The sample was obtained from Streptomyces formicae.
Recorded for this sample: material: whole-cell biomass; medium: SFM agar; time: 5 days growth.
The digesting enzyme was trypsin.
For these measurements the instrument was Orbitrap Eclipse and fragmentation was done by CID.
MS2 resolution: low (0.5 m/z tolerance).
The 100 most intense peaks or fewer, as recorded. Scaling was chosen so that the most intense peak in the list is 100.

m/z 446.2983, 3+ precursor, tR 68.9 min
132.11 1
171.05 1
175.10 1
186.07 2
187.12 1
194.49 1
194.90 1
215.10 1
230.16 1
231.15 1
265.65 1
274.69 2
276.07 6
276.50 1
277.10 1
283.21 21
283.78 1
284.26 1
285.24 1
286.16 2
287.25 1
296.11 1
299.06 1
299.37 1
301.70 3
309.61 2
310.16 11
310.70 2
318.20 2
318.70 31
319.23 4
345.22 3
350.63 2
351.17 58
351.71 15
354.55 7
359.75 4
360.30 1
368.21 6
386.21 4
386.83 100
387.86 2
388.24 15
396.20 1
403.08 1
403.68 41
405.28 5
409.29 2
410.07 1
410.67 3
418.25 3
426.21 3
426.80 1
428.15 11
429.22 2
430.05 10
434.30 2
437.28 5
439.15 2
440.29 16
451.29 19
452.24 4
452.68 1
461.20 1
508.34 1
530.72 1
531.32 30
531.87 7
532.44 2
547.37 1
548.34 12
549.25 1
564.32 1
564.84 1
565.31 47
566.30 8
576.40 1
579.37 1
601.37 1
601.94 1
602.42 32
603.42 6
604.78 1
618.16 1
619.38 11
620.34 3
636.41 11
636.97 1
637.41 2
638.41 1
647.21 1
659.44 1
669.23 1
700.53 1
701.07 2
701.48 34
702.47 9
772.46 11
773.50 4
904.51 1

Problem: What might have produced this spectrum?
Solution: (+304.21)-ILAVANK(+304.21) [confident, 99%]

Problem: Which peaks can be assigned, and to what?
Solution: 283.21 (y2^2+) | 318.70 (y3^2+) | 351.17 (b4^2+) | 368.21 (y4^2+) | 386.83 (b5^2+) | 403.68 (y5^2+) | 418.25 (b1) | 440.29 (prec-H2O^3+) | 451.29 (y1) | 452.24 (y1 isotope) | 531.32 (b2) | 548.34 (y2-NH3) | 549.25 (y2-NH3 isotope) | 565.31 (y2) | 566.30 (y2 isotope) | 602.42 (b3) | 603.42 (b3 isotope) | 619.38 (y3-NH3) | 620.34 (y3-NH3 isotope) | 636.41 (y3) | 701.48 (b4) | 702.47 (b4 isotope) | 772.46 (b5) | 773.50 (b5 isotope)